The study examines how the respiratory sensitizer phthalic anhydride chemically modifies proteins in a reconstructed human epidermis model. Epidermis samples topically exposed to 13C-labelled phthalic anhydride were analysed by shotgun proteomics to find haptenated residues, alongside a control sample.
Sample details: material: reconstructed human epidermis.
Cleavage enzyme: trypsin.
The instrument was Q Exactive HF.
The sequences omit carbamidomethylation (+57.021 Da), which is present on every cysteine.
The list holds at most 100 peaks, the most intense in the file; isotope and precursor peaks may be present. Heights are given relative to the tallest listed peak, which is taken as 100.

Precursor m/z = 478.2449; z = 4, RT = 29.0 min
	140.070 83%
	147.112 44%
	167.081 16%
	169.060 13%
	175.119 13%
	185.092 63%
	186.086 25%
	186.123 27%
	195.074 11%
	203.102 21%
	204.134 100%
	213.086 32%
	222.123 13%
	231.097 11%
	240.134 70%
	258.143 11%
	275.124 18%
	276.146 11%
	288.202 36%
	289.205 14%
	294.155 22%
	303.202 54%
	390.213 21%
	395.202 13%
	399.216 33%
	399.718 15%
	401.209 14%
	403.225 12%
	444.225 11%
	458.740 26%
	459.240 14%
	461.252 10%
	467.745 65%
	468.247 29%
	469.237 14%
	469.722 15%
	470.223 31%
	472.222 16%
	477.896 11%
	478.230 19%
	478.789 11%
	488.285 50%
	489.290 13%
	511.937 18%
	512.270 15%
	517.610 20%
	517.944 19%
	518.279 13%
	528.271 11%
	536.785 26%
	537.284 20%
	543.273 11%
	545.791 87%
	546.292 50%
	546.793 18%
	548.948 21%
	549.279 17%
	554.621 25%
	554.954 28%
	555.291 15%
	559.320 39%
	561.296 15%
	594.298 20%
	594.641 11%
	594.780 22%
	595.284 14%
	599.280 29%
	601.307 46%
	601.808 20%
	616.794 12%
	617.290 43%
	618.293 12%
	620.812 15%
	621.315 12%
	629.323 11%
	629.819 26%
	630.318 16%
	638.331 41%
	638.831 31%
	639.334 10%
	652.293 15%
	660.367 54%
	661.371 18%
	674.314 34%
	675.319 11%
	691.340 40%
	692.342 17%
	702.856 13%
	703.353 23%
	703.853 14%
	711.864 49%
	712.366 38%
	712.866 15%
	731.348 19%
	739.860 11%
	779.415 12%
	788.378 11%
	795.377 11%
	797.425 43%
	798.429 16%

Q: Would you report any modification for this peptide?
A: No, there is none to report.

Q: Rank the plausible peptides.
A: ETEKFGQGVHHTAGQVGK, very strong, 99%

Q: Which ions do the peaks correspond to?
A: 147.112 -> y1, 186.086 -> internal GQ, 186.123 -> y2-H2O, 203.102 -> a2, 204.134 -> y2, 213.086 -> b2-H2O, 231.097 -> b2, 240.134 -> internal EK-H2O, 258.143 -> internal EK, 275.124 -> internal HH, 294.155 -> internal GVH, 303.202 -> y3, 390.213 -> y8-H2O++, 399.216 -> y8++, 399.718 -> y8++ iso1, 458.740 -> y9-H2O++, 459.240 -> y9-H2O++ iso1, 461.252 -> internal KFGQ, 467.745 -> y9++, 468.247 -> y9++ iso1, 470.223 -> b4-H2O, 488.285 -> y5, 489.290 -> y5 iso1, 517.610 -> y15+++, 517.944 -> y15+++ iso1, 518.279 -> y15+++ iso2, 536.785 -> y11-H2O++, 537.284 -> y11-H2O++ iso1, 545.791 -> y11++, 546.292 -> y11++ iso1, 546.793 -> y11++ iso2, 559.320 -> y6, 601.307 -> y12-NH3++, 601.808 -> y12-NH3++ iso1, 616.794 -> b11-H2O++, 617.290 -> b5-H2O, 618.293 -> b5-H2O iso1, 629.323 -> y13-H2O++, 629.819 -> y13-NH3++, 630.318 -> y13-NH3++ iso1, 638.331 -> y13++, 638.831 -> y13++ iso1, 639.334 -> y13++ iso2, 660.367 -> y7, 661.371 -> y7 iso1, 674.314 -> b6-H2O, 675.319 -> b6-H2O iso1, 702.856 -> y14-H2O++, 703.353 -> y14-NH3++, 703.853 -> y14-NH3++ iso1, 711.864 -> y14++, 712.366 -> y14++ iso1, 712.866 -> y14++ iso2, 731.348 -> b14-H2O++, 779.415 -> y8-H2O, 795.377 -> b15-H2O++, 797.425 -> y8, 798.429 -> y8 iso1

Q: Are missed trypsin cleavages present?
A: n = 1; after K4.

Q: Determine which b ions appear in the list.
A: b2.

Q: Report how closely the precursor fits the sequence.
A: Error +3.3 ppm vs. calculated m/z 478.2433.